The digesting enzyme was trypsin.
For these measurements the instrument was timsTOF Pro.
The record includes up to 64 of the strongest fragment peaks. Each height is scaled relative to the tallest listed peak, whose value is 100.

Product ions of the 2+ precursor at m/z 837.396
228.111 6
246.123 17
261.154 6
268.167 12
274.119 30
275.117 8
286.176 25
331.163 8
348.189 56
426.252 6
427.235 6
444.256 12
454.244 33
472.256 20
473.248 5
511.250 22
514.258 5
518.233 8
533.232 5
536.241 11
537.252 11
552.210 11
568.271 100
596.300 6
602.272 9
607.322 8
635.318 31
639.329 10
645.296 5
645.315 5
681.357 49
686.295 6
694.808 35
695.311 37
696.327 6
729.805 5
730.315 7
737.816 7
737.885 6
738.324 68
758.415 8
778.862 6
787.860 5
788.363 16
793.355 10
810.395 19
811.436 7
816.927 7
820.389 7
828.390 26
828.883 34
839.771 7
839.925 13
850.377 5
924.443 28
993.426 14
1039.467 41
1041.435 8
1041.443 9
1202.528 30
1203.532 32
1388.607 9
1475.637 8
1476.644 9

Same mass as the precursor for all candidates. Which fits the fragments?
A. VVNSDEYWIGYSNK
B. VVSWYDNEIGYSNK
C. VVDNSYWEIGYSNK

VVSWYDNEIGYSNK, option B. Counting the matched b and y ions gives 9 for A, 18 for B and 10 for C.

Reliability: 99%
Peaks accounted for:
  246.123 SW-CO internal
  261.154 y2
  268.167 b3-H2O
  274.119 SW internal
  286.176 b3
  331.163 y3-NH3
  348.189 y3
  454.244 b4-H2O
  472.256 b4
  511.250 y4
  552.210 SWYD internal
  568.271 y5
  607.322 a5
  635.318 b5
  681.357 y6
  686.295 y11-NH3(2+)
  694.808 y11(2+)
  695.311 y11(2+)+i
  729.805 y12-NH3(2+)
  738.324 y12(2+)
  778.862 y13-H2O(2+)
  787.860 y13(2+)
  810.395 y7
  828.390 parent-H2O(2+)
  828.883 parent-NH3(2+)
  924.443 y8
  993.426 b8
  1039.467 y9
  1202.528 y10
  1203.532 y10+i
  1388.607 y11
  1475.637 y12
  1476.644 y12+i